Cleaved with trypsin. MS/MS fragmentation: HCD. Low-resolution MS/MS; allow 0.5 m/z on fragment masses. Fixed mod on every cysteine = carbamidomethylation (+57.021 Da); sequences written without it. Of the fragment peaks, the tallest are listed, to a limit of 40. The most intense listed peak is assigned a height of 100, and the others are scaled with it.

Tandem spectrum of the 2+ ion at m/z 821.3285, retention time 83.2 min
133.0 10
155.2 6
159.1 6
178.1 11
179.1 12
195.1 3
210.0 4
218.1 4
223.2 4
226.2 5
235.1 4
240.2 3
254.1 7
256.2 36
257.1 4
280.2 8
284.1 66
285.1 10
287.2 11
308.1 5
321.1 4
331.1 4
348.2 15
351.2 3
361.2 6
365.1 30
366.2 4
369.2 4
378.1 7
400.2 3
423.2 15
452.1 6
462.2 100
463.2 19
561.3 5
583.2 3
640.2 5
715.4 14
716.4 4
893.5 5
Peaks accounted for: 179.1 y1 +C, 365.1 y2 +W, 462.2 y3 +P, 561.3 y4 +V, 715.4 y6 +PG, 218.1 b2 +GC, 378.1 b3 +C, 640.2 b5 +FD, 348.2 y2-NH3, 159.1 W immonium, 366.2 y2 isotope, 463.2 y3 isotope, 716.4 y6 isotope
Peptide matches:
#1 GCCFDSSIPGVPWC, probability 99%
Modifications: only the fixed ones; Monoisotopic mass: 1640.6422 Da; Bond coverage: 8 of 13; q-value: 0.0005; Measured neutral mass: 1640.642 Da; Residues the ladder does not order: G1-C2, F4-D5, S6-I8, P9-G10